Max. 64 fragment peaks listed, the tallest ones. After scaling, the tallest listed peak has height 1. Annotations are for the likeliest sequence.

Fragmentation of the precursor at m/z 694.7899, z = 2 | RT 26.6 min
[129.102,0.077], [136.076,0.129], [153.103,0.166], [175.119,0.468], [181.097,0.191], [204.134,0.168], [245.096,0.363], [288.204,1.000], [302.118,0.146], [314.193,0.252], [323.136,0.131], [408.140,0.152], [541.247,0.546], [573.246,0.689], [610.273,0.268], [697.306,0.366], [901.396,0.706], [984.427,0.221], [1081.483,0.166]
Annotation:
- 901.396: y7
- 573.246: y9^2+
- 541.247: y9-64^2+
- 175.119: y1
- 697.306: y5
- 245.096: PM[+15.9949] internal
- 610.273: y4
- 314.193: y2-17
- 984.427: y8-64
- 1081.483: y9-64
- 302.118: PM[+15.9949]G internal
- 323.136: b3-18
Best hit: ENPM[+15.9949]GFSC[+47.9847]QRR [probable]
Monoisotopic mass: 1387.5609 Da | Mass error: +3.1 ppm | Protein match: Complement C3 (C3, A0A9L0RG95) | Residues: 773-783

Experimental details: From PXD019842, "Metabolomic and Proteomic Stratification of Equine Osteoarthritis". Sample: Equus caballus. Synovial fluid from horses with varying osteoarthritis severity was analysed by label-free proteomics, both native and after ProteoMiner depletion. The study aims to find protein markers that stratify osteoarthritis severity. Proteins were cut into peptides with trypsin. Mass spectrometer: Q Exactive.